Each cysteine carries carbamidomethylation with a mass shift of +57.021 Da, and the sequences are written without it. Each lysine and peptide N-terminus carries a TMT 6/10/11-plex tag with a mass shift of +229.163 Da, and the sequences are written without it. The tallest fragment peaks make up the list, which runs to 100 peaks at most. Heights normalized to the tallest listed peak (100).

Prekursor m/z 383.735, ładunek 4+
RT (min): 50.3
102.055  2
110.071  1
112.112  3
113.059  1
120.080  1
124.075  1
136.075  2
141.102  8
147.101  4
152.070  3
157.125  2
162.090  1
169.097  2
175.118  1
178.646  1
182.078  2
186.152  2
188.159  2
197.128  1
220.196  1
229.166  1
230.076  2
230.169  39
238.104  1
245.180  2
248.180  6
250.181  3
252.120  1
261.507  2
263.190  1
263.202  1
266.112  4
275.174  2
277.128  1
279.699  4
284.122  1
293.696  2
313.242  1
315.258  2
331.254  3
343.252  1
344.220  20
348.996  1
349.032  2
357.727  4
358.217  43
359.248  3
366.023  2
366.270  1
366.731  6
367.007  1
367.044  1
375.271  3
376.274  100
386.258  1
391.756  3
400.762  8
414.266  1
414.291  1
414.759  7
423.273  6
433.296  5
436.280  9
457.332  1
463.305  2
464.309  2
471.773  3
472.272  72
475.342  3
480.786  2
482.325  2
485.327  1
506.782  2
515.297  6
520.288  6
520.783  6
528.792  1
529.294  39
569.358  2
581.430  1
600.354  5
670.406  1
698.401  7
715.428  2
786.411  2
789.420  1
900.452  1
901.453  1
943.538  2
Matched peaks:
ion	m/z
y1	376.274
y2	475.342
b1	343.252
b2^2	250.181
b3^2	293.696
b4	715.428
b4^2	358.217
b5^2	414.759
b6	943.538
b6^2	472.272
b7^2	529.294
y1-NH3	359.248
y2-H2O	457.332
b2-NH3	482.325
b3-NH3	569.358
b4-NH3	698.401
b7-H2O^2	520.288
b7-NH3^2	520.783
a1	315.258
DN internal	230.076
Imm-E	102.055
whole tag	230.169
Candidate: LRSEIDNVK
Probability correct: 0.99
Next best: n/a
Chemical formula: C61[13C]8H120N16[15N]2O20 | Backbone bonds with an ion: 8 of 8 | Measured neutral mass: 1530.911 Da | Order taken from the database: none

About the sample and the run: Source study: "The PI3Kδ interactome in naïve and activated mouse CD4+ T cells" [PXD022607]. Taxonomy: Mus musculus. Sample conditions: material: CD4+ T cell blasts; extract: streptavidin affinity purification; mixed: p110δ-AviTag vs control pull-down, unstimulated vs TCR-stimulated. The proteins were cleaved with trypsin. Which instrument and fragmentation? Q Exactive Plus and HCD.